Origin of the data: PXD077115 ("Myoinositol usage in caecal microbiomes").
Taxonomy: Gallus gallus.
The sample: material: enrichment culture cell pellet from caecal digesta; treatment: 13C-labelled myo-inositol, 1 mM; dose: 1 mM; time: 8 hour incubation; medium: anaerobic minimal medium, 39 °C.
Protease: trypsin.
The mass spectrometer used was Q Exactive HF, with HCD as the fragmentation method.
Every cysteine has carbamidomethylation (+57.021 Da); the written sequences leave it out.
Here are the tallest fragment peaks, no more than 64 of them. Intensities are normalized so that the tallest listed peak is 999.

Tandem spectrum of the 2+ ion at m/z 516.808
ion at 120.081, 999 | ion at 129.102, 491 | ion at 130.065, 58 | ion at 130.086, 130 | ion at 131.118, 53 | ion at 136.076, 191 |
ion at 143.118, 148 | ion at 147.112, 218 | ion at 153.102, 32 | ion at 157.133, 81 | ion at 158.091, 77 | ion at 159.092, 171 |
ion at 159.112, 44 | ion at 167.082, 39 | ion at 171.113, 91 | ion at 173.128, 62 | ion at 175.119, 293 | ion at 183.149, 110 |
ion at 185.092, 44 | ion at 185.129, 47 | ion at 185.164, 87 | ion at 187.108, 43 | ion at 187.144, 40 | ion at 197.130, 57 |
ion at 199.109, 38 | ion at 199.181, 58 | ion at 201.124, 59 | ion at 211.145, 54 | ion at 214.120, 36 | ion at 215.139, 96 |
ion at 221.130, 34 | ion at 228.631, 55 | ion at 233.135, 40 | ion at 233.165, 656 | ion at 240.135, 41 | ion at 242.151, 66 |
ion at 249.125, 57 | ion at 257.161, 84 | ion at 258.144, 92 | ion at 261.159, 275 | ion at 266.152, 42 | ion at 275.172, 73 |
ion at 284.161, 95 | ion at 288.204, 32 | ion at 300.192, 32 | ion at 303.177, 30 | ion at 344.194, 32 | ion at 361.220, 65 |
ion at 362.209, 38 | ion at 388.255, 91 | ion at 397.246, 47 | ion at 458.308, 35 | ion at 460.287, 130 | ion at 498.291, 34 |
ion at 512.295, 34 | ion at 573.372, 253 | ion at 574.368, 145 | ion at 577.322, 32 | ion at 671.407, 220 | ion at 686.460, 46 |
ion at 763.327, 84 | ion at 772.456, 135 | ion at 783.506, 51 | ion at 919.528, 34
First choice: LFTPSVLQK
Match confidence: 0.99
Modifications: none
Chemical formula: C49H81N11O13
Calculated mass: 1031.6015 Da
Bond coverage: 6 of 8
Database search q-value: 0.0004
Taxon: Gallus gallus
Residues whose order the peaks leave open: P4-V6
Fragment assignments: 120.081 -> immonium F | 233.165 -> a2 | 129.102 -> y1-H2O | 261.159 -> b2 | 671.407 -> y6 | 147.112 -> y1 | 772.456 -> y7 | 130.086 -> y1-NH3 | 284.161 -> int(PSV) | 258.144 -> y2-NH3 | 388.255 -> y3 | 171.113 -> int(TP-CO) | 257.161 -> y2-H2O | 275.172 -> y2 | 242.151 -> int(LQ) | 249.125 -> int(FT) | 397.246 -> int(PSVL) | 185.092 -> int(PS) | 159.112 -> int(SV-CO) | 187.108 -> int(SV) | 266.152 -> int(PSV-H2O) | 167.082 -> int(PS-H2O) | 362.209 -> b3 | 199.109 -> int(TP) | 919.528 -> y8 | 221.130 -> int(FT-CO) | 300.192 -> int(SVL) | 344.194 -> b3-H2O